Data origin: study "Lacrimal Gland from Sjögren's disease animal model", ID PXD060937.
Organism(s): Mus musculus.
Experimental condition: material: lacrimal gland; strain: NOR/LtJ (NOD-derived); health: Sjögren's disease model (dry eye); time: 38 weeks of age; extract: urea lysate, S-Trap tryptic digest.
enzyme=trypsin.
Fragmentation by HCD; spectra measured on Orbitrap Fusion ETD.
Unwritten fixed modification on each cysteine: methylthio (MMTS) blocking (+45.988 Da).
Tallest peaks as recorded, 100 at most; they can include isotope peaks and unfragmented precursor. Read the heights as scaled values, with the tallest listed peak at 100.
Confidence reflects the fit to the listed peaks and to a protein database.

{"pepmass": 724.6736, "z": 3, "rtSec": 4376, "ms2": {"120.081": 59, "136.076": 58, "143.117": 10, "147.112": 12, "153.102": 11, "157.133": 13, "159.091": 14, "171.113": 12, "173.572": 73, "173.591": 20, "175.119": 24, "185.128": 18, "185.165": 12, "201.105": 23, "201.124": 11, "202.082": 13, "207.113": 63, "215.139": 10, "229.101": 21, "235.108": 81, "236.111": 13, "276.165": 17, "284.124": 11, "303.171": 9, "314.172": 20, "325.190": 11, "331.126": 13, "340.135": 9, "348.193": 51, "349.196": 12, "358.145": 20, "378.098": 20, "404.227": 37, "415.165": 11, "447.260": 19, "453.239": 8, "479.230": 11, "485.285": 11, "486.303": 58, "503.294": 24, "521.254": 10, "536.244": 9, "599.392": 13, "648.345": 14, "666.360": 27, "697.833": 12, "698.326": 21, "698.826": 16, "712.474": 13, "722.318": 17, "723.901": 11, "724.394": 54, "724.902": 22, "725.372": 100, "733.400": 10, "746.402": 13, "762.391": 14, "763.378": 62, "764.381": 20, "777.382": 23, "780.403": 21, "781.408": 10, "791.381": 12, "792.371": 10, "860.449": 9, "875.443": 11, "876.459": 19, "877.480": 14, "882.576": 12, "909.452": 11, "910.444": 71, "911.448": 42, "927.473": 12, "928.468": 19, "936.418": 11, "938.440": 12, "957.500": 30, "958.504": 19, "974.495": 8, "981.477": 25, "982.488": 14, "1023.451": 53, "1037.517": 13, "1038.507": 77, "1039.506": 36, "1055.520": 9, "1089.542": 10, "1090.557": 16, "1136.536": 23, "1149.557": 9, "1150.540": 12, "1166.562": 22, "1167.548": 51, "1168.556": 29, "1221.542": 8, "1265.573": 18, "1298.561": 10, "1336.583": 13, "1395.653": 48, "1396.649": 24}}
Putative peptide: unknown
Measured neutral mass: 2170.999 Da